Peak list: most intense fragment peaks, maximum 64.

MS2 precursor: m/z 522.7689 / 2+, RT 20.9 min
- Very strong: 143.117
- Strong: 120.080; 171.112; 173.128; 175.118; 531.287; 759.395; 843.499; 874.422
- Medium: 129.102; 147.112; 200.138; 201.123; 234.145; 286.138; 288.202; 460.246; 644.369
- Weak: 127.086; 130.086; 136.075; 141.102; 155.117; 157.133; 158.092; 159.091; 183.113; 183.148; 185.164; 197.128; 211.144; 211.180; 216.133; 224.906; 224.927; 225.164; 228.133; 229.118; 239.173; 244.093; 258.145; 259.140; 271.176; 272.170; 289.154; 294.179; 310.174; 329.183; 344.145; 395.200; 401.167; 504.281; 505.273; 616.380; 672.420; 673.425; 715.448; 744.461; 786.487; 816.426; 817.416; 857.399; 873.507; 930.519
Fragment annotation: a2 143.117, y1-NH3 158.092, b2 171.112, y1 175.118, internal LD-CO 201.123, internal LD 229.118, internal AD(cam) 244.093, a3 258.145, y2-NH3 271.176, b3 286.138, y2 288.202, internal LDD 344.145, b4 401.167, y3 460.246, y4 531.287, y5 644.369, y6 759.395, y7-NH3 857.399, y7 874.422
Candidates: {"GLDDIAD(cam)IR": 0.90}
PTMs: carbamidomethylation on D7; Elemental formula: C43H73N13O17; Theoretical neutral mass: 1043.5247 Da; Matched intensity: 54%; Precursor neutral mass: 1043.523 Da

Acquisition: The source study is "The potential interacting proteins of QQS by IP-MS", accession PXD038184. The biological material was derived from Arabidopsis thaliana. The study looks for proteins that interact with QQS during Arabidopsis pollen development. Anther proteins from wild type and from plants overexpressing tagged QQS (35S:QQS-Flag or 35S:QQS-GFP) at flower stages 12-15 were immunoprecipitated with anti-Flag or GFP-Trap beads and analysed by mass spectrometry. Experimental condition: material: anthers; time: flower stage 12-15; extract: immunoprecipitate. The digest was prepared with trypsin. Which instrument and fragmentation? LTQ and HCD.